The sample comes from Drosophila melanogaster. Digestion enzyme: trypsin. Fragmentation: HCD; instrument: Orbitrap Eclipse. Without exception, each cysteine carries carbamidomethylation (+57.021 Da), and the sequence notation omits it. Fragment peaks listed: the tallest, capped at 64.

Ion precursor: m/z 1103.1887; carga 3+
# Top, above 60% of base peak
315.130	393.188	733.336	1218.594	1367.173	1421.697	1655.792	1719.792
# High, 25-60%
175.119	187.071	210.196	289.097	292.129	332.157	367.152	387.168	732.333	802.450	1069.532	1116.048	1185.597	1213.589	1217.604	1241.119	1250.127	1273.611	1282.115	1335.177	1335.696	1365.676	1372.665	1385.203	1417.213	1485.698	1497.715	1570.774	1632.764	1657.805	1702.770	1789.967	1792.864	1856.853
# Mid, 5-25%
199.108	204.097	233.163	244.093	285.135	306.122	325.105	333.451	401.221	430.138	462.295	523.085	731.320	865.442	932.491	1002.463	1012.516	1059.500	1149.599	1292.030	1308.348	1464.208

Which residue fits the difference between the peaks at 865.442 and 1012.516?
The gap is 147.074, which matches phenylalanine (F), residue mass 147.068.

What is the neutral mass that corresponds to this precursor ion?
It comes to 3306.544 Da, via (m/z − 1.00728) × 3.

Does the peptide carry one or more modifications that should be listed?
Yes, report oxidation on M29.

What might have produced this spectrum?
ADQCTGLQGFLIFHSFGGGTGSGFTSLLM(ox)ER (confidence 0.99)

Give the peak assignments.
175.119: y1, 865.442: y7, 1012.516: y8, 1069.532: y9, 1213.589: y11, 1485.698: y15, 1632.764: y16, 1719.792: y17, 1856.853: y18, 1002.463: y19(2+), 1217.604: y23(2+), 1417.213: y27(2+), 187.071: b2, 315.130: b3, 1421.697: y15-CH4SO, 1655.792: y17-CH4SO, 1702.770: y17-NH3, 1792.864: y18-CH4SO, 1185.597: y23-CH4SO(2+), 1385.203: y27-CH4SO(2+), 292.129: internal-SFG

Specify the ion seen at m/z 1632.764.
m/z 1632.764 is due to y16, that is, the last 16 residues (FGGGTGSGFTSLLMER), charge 1+.

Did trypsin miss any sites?
No missed cleavages.

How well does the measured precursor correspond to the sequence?
Compared with the calculated m/z (1103.1885), the error amounts to +0.1 ppm.